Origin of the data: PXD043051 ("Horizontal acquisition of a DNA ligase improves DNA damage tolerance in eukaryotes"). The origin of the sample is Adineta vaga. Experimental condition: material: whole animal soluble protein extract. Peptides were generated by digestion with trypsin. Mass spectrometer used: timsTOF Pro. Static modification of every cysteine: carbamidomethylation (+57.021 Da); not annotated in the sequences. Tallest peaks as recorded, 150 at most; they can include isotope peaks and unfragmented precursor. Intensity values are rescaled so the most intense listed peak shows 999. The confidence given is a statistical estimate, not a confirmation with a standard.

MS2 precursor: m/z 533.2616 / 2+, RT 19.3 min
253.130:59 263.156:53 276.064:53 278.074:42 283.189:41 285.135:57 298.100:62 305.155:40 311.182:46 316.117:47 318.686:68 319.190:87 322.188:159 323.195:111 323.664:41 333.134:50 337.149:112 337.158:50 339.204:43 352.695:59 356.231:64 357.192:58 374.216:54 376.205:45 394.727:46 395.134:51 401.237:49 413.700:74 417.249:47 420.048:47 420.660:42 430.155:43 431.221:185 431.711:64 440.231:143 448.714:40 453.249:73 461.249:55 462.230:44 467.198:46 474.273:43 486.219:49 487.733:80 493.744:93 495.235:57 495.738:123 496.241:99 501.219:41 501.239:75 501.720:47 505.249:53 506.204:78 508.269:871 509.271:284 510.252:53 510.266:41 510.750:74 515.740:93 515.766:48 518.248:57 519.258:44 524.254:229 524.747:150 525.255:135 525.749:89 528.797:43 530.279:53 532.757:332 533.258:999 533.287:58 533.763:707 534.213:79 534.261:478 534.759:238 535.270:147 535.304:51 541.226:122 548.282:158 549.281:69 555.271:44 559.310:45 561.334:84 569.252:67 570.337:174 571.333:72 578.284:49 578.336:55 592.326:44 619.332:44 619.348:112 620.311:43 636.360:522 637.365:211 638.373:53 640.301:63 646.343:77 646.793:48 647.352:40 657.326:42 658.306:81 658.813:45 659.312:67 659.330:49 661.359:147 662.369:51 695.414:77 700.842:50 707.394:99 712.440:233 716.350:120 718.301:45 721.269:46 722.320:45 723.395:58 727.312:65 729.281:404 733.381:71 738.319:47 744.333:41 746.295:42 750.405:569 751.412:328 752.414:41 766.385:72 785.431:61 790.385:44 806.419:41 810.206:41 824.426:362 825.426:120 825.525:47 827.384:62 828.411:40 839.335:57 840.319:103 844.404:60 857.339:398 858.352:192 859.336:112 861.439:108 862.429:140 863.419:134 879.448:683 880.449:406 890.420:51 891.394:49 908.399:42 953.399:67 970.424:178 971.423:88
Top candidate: GEENKWFR
Confidence: 0.99
Alternatives: nothing close
Chemical formula: C48H68N14O14 | Precursor neutral mass: 1064.509 Da | Residues whose order the peaks leave open: G1-E2
Fragment annotation: 298.100 b_3-H2O | 316.117 b_3 | 318.686 y_4²⁺ | 322.188 y_2 | 430.155 b_4 | 431.221 y_6-H2O²⁺ | 431.711 y_6-NH3²⁺ | 440.231 y_6²⁺ | 495.738 y_7-H2O²⁺ | 496.241 y_7-H2O²⁺ 13C | 508.269 y_3 | 509.271 y_3 13C | 524.254 prec-H2O²⁺ | 524.747 prec-NH3²⁺ | 533.258 prec²⁺ | 533.763 prec²⁺ 13C | 534.261 prec²⁺ 13C2 | 534.759 prec²⁺ 13C3 | 541.226 b_5-NH3 | 619.332 y_4-NH3 | 636.360 y_4 | 637.365 y_4 13C | 638.373 y_4 13C2 | 727.312 b_6-NH3 | 733.381 y_5-NH3 | 744.333 b_6 | 750.405 y_5 | 751.412 y_5 13C | 752.414 y_5 13C2 | 861.439 y_6-H2O | 862.429 y_6-NH3 | 879.448 y_6 | 880.449 y_6 13C | 891.394 b_7